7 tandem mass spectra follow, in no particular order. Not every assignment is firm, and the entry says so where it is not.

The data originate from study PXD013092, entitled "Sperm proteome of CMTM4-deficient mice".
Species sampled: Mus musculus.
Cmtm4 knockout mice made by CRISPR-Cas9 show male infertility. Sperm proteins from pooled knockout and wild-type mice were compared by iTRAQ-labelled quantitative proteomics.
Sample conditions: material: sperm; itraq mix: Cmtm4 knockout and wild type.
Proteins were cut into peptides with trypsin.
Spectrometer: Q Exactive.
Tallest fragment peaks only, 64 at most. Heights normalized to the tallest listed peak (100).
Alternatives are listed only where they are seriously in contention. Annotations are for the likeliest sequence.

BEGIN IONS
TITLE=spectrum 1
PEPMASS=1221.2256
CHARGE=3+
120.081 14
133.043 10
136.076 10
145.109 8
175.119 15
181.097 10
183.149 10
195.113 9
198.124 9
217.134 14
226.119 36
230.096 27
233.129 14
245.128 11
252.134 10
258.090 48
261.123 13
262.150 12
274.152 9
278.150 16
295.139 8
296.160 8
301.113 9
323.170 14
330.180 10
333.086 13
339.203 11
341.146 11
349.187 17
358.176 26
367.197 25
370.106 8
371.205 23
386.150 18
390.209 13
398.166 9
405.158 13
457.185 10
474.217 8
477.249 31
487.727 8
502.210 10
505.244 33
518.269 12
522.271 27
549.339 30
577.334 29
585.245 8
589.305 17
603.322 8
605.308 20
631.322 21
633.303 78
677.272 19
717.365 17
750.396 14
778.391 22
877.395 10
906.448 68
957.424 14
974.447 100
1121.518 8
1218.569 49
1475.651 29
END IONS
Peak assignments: no ion series assigned
ID: unidentified

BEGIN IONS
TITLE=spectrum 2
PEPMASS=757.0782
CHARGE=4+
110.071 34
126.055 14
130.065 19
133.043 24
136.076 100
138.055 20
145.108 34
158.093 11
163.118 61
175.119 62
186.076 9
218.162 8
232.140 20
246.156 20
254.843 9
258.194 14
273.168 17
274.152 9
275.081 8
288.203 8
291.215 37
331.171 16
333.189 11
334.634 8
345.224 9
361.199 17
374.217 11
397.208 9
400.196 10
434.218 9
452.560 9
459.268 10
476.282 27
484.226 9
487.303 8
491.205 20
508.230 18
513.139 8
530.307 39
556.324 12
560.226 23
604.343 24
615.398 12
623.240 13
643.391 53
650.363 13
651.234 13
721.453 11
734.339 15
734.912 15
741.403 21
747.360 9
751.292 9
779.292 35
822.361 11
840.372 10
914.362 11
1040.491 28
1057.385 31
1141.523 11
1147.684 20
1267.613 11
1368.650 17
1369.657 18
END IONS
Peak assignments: no ion series assigned
ID: no confident match

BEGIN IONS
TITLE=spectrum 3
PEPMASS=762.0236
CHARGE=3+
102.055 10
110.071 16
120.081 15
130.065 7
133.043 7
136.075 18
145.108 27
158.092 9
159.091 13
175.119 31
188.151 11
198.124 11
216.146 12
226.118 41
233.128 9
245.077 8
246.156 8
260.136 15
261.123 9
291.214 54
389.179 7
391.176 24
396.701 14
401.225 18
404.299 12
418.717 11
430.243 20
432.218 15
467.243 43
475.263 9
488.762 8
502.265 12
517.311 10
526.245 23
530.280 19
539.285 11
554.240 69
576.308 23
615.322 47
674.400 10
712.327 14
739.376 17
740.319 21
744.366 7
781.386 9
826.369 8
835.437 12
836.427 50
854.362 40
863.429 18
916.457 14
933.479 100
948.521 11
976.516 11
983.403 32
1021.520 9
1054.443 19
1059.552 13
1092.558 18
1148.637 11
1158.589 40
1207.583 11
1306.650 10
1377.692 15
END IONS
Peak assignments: no ion series assigned
ID: not identified

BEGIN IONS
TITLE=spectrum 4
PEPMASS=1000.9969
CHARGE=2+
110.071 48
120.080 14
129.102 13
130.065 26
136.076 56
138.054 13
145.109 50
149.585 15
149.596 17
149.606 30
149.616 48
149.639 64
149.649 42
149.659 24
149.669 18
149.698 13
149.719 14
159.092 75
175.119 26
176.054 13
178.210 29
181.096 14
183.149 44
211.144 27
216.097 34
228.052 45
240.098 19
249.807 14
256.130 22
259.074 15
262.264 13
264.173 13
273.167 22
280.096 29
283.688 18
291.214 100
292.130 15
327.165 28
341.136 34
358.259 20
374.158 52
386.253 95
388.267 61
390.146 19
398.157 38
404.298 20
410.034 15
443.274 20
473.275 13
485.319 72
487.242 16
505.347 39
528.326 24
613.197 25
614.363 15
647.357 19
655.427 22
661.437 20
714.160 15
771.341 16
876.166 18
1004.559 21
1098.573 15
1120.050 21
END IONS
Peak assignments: no ion series assigned
ID: unidentified

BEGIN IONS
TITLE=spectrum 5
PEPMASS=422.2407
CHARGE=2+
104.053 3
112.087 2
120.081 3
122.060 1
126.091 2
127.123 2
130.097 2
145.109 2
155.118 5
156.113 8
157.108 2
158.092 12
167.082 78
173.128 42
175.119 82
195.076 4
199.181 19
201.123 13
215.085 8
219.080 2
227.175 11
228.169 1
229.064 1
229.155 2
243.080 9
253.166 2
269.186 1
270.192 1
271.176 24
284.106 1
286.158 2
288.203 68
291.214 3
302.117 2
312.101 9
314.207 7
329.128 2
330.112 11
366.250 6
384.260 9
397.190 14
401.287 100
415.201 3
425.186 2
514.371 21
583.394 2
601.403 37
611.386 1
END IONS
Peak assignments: no ion series assigned
ID: not identified

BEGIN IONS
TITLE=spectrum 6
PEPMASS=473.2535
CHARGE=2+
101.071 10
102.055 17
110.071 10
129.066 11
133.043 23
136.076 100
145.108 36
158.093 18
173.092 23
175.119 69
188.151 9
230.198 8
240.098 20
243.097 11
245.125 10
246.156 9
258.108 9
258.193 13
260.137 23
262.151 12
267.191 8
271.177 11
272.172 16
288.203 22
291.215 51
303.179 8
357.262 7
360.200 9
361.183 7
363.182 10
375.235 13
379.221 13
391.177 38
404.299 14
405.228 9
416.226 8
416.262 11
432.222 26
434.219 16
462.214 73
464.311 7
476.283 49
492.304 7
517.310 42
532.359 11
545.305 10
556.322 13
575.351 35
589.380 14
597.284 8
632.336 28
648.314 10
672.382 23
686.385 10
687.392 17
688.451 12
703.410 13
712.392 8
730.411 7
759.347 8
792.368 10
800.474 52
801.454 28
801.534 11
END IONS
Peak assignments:
mz,ion
175.119,y_1
262.151,y_2
375.235,y_3
476.283,y_4
575.351,y_5
703.410,y_6
243.097,b_2
158.093,y_1-NH3
245.125,y_2-NH3
686.385,y_6-NH3
101.071,immonium Q
102.055,immonium E
ID: [Acetyl]-AEQVTLSR (strong)
PTMs: acetylation on the N-terminus; Precursor error: -0.3 ppm; Bond coverage: 6 of 7; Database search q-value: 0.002; Organism: Mus musculus; Stretches of unproven order: A1-E2

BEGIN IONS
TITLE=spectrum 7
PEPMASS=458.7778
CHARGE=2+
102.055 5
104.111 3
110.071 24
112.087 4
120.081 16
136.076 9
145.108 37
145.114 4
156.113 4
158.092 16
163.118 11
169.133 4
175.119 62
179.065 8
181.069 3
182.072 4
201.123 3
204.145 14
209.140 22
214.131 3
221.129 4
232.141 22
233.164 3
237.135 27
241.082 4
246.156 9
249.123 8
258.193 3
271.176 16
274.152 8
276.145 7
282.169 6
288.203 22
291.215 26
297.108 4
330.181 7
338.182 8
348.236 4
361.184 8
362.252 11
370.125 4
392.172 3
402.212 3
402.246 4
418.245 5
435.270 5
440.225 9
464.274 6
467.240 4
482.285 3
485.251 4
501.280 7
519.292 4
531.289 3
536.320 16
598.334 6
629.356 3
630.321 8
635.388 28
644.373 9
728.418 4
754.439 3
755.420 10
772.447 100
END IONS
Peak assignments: no ion series assigned
ID: no reliable match